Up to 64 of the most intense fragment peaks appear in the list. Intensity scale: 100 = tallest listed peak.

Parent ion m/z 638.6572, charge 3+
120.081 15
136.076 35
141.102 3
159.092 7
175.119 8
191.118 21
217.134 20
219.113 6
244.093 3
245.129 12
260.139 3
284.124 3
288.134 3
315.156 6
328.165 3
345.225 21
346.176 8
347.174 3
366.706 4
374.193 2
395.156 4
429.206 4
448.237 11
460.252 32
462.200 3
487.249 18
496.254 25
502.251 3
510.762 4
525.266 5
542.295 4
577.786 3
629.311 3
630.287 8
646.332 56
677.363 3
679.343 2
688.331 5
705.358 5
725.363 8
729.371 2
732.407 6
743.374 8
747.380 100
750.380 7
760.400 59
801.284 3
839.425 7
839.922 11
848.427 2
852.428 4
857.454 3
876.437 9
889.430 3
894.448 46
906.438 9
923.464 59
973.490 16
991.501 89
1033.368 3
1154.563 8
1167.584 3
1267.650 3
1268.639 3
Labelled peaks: 747.38 y6+; 991.50 y8+; 760.40 b6+; 923.46 b7+; 646.33 y5+; 894.45 y7+; 136.08 imm. Y; 460.25 y4+; 496.25 y8++; 345.23 y3+; 191.12 a2+; 217.13 internal PF-CO; 487.25 y8-H2O++; 973.49 y8-H2O+; 120.08 imm. F; 245.13 internal PF; 839.92 y13-NH3++; 876.44 y7-H2O+; 906.44 b7-NH3+; 346.18 internal PFT; 743.37 b6-NH3+; 1154.56 y9+; 630.29 b5-NH3+; 175.12 y1+; 839.43 y13-H2O++; 159.09 imm. W; 315.16 b5-H2O++; 219.11 b2+; 732.41 a6+; 542.30 internal QDK[+57.0215]L; 510.76 b8++; 429.21 internal QDK[+57.0215]; 1268.64 b10+; 502.25 b8-NH3++; 328.17 internal PFT-H2O; 347.17 b3+; 1167.58 b9+; 260.14 internal TW-CO; 462.20 b4+; 629.31 b5-H2O+; 288.13 internal TW; 1267.65 y10+; 577.79 y9++; 244.09 internal QD; 729.37 y6-H2O+; 374.19 y6++; 848.43 y13++
Call: AFQDK[+57.0215]LYPFTWDAVR
Certainty: 85%
Modified residues: carbamidomethylation on K5; Chemical formula: C91H128N22O24; Precursor mass error: +1.4 ppm; Matched intensity: 91%; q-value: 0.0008; Protein: Maltose/maltodextrin-binding periplasmic protein (malE, P0AEX9); Position in protein: 110-124; Taxon: Escherichia coli; Observed mass: 1912.950 Da; Residues the ladder does not order: A1-F2, A13-V14

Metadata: The sample was prepared from Homo sapiens. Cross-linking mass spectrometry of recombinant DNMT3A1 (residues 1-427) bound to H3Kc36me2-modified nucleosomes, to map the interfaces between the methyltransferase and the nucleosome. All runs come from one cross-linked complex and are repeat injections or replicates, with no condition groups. Sample conditions: material: recombinant DNMT3A1 (1-427) in complex with H3Kc36me2 nucleosomes; treatment: EDC/sulfo-NHS cross-linking; extract: gel bands above DNMT3A1 1-427, tryptic digest. The proteins underwent trypsin digestion. Acquired on Orbitrap Fusion Lumos.